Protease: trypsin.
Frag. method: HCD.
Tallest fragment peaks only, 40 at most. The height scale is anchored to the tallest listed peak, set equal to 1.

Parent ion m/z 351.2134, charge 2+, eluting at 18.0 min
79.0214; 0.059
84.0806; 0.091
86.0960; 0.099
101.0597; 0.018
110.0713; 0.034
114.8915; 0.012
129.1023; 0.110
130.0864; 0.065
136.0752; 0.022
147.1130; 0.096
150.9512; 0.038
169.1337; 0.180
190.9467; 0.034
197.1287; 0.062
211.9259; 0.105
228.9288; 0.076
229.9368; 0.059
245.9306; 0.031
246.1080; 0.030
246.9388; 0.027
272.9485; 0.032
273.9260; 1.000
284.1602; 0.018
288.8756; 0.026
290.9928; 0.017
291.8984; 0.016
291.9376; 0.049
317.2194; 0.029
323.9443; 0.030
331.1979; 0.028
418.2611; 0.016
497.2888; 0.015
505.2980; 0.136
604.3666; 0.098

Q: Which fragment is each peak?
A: 147.1130 -> y1 +K; 317.2194 -> y3 +GI; 505.2980 -> y5 +ST; 604.3666 -> y6 +V; 197.1287 -> b2 +PV; 284.1602 -> b3 +S; 129.1023 -> y1-18; 130.0864 -> y1-17; 169.1337 -> a2; 246.1080 -> int(STG); 84.0806 -> Imm-K-17; 86.0960 -> Imm-L/I

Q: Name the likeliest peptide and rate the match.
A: {"PVSTGIK": "98%"}

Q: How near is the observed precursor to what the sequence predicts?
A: Expected m/z 351.2132; deviation +0.4 ppm.